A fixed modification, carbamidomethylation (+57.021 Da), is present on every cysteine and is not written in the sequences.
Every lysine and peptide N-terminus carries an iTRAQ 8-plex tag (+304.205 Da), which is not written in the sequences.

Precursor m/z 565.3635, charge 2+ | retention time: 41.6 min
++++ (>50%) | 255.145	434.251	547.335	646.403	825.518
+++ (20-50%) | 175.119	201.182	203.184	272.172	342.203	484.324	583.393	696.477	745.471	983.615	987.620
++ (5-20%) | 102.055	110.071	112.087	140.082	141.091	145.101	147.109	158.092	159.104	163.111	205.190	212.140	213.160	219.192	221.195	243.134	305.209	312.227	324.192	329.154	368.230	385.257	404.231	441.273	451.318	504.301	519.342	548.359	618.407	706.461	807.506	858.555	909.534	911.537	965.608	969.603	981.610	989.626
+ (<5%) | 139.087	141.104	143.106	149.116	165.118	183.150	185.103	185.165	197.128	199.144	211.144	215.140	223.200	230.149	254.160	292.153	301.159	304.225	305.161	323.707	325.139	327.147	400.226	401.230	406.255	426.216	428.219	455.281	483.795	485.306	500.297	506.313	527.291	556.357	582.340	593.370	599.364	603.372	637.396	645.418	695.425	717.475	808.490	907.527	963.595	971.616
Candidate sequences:
1) ELVVLPR (99%)
Precursor mass error: -4.3 ppm; Matched intensity: 47%; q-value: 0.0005; Measured neutral mass: 1128.712 Da
Peak assignments:
| m/z | ion |
|---|---|
| 255.145 | y_2-NH3 |
| 646.403 | b_3 |
| 434.251 | b_1 |
| 547.335 | b_2 |
| 696.477 | y_6 |
| 272.172 | y_2 |
| 175.119 | y_1 |
| 745.471 | b_4 |
| 583.393 | y_5 |
| 484.324 | y_4 |
| 385.257 | y_3 |
| 112.087 | immonium R-NH3 |
| 158.092 | y_1-NH3 |
| 368.230 | y_3-NH3 |
| 213.160 | int LV |
| 312.227 | int LVV |
| 618.407 | a_3 |
| 102.055 | immonium E |
| 519.342 | a_2 |
| 858.555 | b_5 |
| 185.165 | int LV-CO |
| 406.255 | a_1 |
| 183.150 | int LP-CO |
| 199.144 | int VV |
| 211.144 | int LP |
| 254.160 | y_2-H2O |
| 556.357 | precursor-H2O^2+ |

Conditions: The biological source of the sample is Capra hircus. Recorded for this sample: strain: Anhui white goat; material: ovary; itraq mix: prepubertal and pubertal ovaries. The digesting enzyme was trypsin. Acquisition was done on Q Exactive HF.